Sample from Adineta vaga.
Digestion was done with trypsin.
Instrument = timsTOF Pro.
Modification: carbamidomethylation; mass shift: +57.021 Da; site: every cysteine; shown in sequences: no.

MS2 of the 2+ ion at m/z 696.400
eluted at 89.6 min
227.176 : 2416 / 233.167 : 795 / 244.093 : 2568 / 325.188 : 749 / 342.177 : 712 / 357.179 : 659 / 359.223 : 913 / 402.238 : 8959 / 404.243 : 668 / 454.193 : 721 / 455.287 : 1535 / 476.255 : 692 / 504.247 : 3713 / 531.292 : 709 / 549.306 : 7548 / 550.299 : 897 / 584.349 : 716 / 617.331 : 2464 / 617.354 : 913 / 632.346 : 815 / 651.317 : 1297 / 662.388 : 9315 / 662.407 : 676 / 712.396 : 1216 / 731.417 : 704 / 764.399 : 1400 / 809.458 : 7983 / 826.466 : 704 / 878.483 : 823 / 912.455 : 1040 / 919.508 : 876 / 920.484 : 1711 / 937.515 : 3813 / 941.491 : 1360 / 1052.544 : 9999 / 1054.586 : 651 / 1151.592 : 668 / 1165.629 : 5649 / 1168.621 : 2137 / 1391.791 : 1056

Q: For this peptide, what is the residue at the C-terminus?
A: K (lysine).

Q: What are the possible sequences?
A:
1. LLIDQFLFPASK	99%

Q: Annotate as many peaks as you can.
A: 402.24 = y4; 549.31 = y5 +F; 662.39 = y6 +L; 809.46 = y7 +F; 937.52 = y8 +Q; 1052.54 = y9 +D; 1165.63 = y10 +I; 227.18 = b2 +LL; 455.29 = b4 +ID; 531.29 = y5-H2O; 919.51 = y8-H2O; 920.48 = y8-NH3; 826.47 = b7-NH3; 1391.79 = precursor; 244.09 = internal DQ; 357.18 = internal IDQ; 504.25 = internal IDQF